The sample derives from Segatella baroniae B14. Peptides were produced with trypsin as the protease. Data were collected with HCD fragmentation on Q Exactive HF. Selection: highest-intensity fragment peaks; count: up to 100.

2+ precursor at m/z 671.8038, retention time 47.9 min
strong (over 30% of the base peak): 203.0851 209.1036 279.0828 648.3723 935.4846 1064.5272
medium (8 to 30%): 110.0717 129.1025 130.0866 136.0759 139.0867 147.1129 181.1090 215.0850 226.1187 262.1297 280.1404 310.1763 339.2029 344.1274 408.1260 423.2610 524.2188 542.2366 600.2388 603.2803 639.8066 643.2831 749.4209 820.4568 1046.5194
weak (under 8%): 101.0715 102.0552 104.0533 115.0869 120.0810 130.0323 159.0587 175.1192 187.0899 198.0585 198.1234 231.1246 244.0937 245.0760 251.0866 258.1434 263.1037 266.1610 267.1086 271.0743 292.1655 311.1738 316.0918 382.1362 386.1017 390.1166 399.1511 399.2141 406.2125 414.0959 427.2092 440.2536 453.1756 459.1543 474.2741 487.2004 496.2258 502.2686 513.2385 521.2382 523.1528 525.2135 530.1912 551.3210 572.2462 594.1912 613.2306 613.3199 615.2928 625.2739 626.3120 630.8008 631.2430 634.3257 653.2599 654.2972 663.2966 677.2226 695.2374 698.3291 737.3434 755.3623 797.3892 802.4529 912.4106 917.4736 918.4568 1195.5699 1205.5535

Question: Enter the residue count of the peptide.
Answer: 11 residues in total.

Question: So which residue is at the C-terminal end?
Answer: The residue is lysine (K).

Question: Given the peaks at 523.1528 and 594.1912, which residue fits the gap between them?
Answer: The gap amounts to 71.0384; the matching residue is alanine (A) at residue mass 71.0371.

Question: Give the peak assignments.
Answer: 147.1129: y1, 310.1763: y2, 423.2610: y3, 551.3210: y4, 648.3723: y5, 749.4209: y6, 820.4568: y7, 935.4846: y8, 1064.5272: y9, 1195.5699: y10, 279.0828: b2, 408.1260: b3, 523.1528: b4, 594.1912: b5, 695.2374: b6, 129.1025: y1-H2O, 130.0866: y1-NH3, 292.1655: y2-H2O, 802.4529: y7-H2O, 917.4736: y8-H2O, 918.4568: y8-NH3, 1046.5194: y9-H2O, 215.0850: b2-CH4SO, 344.1274: b3-CH4SO, 390.1166: b3-H2O, 459.1543: b4-CH4SO, 530.1912: b5-CH4SO, 631.2430: b6-CH4SO, 677.2226: b6-H2O, 251.0866: a2, 639.8066: precursor-CH4SO^2+, 663.2966: precursor-NH3^2+, 339.2029: int PQL, 440.2536: int TPQL, 502.2686: int PQLY, 101.0715: imm. Q, 102.0552: imm. E, 104.0533: imm. M, 136.0759: imm. Y

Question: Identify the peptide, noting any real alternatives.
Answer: M[Oxidation]MEDATPQLYK (fairly high)
Further peaks fit a co-eluting peptide: KHSFDENDQDYLDMQK, 3+, precursor 671.63. Ions: 266.1610: b2, 406.2125: y3, 521.2382: y4, 615.2928: b5, 634.3257: y5, 797.3892: y6, 912.4106: y7